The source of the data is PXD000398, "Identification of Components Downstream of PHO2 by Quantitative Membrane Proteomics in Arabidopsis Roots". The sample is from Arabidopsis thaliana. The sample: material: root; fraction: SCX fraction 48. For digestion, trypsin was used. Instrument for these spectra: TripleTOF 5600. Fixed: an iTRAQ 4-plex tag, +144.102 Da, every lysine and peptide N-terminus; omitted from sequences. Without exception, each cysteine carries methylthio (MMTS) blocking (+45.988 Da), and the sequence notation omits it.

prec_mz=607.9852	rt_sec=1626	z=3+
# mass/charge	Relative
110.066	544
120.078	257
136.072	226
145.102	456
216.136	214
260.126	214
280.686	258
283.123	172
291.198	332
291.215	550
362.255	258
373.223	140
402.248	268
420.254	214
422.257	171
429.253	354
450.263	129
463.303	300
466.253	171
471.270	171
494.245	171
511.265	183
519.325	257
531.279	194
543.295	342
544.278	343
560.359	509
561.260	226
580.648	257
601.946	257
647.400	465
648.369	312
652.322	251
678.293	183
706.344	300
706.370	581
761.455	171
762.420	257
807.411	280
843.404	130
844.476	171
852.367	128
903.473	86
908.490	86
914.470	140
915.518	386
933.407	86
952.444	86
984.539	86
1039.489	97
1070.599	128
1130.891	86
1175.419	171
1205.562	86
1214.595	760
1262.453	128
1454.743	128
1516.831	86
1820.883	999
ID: AVNNYHAM(+15.99)LEVEK (0.99)
Formula: C74[13C]6H128N20[15N]2O24S; Calculated monoisotopic mass: 1820.9335 Da; Error: +0.2 ppm; Matched intensity: 24%; Backbone bonds with an ion: 9 of 12; Organism: Arabidopsis thaliana; Residues the ladder does not order: A1-N3, H6-A7
Ions assigned: 706.370 [b5]; 291.215 [y1]; 429.253 [b3]; 543.295 [b4]; 648.369 [y4]; 402.248 [y2-H2O]; 519.325 [y3]; 652.322 [b10 2+]; 420.254 [y2]; 761.455 [y5]; 914.470 [b7]; 908.490 [y6]